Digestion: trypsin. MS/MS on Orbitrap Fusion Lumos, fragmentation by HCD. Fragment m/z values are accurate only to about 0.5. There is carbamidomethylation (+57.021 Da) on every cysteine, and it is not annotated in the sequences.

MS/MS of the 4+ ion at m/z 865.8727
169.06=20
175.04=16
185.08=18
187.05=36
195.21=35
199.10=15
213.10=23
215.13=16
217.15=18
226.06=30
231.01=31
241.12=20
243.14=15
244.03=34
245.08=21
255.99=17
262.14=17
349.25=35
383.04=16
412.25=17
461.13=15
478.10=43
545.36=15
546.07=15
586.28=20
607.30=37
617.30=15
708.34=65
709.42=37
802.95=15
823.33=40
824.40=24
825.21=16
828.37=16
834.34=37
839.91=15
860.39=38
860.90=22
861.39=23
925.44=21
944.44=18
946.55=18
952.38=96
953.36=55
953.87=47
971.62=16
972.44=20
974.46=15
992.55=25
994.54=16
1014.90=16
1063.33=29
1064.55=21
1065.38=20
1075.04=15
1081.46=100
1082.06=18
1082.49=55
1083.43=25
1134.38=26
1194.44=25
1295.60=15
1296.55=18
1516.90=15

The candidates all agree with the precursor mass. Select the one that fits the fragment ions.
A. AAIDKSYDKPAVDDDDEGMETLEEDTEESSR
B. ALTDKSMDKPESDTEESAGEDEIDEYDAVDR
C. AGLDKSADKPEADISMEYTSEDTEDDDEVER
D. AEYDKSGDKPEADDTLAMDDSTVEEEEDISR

A.

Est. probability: 99%
Peak identities: 175.04: y1 or y3++ | 262.14: y2 | 349.25: y3 | 412.25: y7++ | 461.13: y4-NH3 | 478.10: y4 | 545.36: b10++ | 586.28: b6 | 607.30: y5 | 617.30: b17+++ | 708.34: y6 | 709.42: y6 isotope | 802.95: b15++ | 823.33: y7 | 824.40: y7 isotope | 860.39: b16++ | 944.44: b18-H2O++ | 952.38: y8 | 953.36: y8 isotope | 953.87: b18++ | 974.46: b9-H2O | 992.55: b9 | 1081.46: y9 | 1134.38: b21++ | 1194.44: y10 | 1295.60: y11